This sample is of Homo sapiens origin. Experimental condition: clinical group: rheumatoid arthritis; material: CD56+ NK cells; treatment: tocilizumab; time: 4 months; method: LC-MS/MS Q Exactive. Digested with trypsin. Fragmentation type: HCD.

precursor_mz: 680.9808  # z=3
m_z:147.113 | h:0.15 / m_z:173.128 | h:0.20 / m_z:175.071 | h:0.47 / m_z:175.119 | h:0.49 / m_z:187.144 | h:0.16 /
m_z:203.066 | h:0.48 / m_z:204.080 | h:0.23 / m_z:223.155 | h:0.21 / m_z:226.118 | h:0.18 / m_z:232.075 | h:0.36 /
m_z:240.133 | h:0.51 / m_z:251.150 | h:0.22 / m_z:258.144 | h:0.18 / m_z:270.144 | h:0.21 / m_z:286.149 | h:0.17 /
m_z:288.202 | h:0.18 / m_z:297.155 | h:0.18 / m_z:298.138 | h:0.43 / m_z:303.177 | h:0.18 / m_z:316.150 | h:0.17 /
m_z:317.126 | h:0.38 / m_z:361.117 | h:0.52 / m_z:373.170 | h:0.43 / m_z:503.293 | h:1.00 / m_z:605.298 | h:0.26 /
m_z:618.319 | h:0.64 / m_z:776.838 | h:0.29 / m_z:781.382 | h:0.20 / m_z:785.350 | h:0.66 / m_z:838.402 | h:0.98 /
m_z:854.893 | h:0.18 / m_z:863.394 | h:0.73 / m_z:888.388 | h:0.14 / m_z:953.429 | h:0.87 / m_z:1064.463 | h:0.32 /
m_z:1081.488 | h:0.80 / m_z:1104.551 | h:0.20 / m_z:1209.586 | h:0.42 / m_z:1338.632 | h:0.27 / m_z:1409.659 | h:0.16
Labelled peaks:
- 175.12: y1
- 303.18: y2
- 503.29: y4
- 618.32: y5
- 781.38: y6
- 838.40: y7
- 953.43: y8
- 1081.49: y9
- 1209.59: y10
- 605.30: y10^2
- 1338.63: y11
- 1409.66: y12
- 785.35: y13^2
- 863.39: y15^2
- 203.07: b2
- 316.15: b3
- 373.17: b4
- 286.15: y2-NH3
- 1064.46: y9-NH3
- 776.84: y13-NH3^2
- 298.14: b3-H2O
- 175.07: a2
- 204.08: int(C[+57.0215]A-CO)
- 232.08: int(C[+57.0215]A)
- 240.13: int(EK-H2O)
- 258.14: int(EK)
- 317.13: int(GVC[+57.0215])
- 361.12: int(C[+57.0215]AE)
Putative peptide: DSIGVC[+57.0215]AEKQDGYDSLQR
Chance of being right: 99%
PTMs: carbamidomethylation on C6
Formula: C83H133N25O33S
Share of listed intensity explained: 85%
Cleavages seen: 15 of 17
Source protein: Cytokine receptor-like factor 3 (CRLF3, Q8IUI8)
Organism: Homo sapiens
Precursor neutral mass: 2039.921 Da
Order not fixed by the main ion series: D1-S2, S15-L16